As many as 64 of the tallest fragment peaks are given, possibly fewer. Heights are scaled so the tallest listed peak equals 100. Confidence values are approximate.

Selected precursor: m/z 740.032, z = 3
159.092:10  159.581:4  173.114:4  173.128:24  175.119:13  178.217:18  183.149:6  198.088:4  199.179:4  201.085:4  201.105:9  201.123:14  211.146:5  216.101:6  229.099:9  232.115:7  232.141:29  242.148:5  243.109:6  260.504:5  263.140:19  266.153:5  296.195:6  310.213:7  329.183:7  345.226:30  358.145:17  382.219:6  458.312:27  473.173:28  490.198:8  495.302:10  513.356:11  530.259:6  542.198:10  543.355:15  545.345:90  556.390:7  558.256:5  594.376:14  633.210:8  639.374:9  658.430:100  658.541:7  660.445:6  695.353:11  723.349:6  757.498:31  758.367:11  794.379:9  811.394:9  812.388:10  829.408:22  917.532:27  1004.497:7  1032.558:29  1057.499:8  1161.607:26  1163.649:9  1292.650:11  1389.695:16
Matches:
#1 SLQNSLDAPMEDC(cam)VISILGR - 0.99
Modified residues: carbamidomethylation on C13 | Backbone bonds with an ion: 16 of 19 | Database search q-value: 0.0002 | Protein: Protein 4.2 (EPB42, P16452) | Location: 609-628 | Neutral mass: 2217.074 Da | Peptide ends: one end was not made by the enzyme | Order not fixed by the main ion series: S1-L2, N4-S5, L6-D7
Fragment ions:
- y6, 658.430
- y5, 545.345
- y7, 757.498
- y3, 345.226
- y2, 232.141
- y9, 1032.558
- int PMED, 473.173
- y4, 458.312
- y8, 917.532
- y10, 1161.607
- a2, 173.128
- b8, 829.408
- int PME, 358.145
- y12, 1389.695
- b2, 201.123
- y1, 175.119
- y12^2+, 695.353
- b7, 758.367
- y11, 1292.650
- b8-NH3, 812.388
- b8-H2O, 811.394
- b10, 1057.499
- b3, 329.183
- b5, 530.259
- int QN, 243.109
- y3^2+, 173.114

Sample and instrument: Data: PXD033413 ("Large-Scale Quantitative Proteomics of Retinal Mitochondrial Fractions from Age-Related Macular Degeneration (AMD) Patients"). Organism(s): Homo sapiens. Digestion was done with trypsin. Tandem mass spectra were obtained on Orbitrap Fusion Lumos.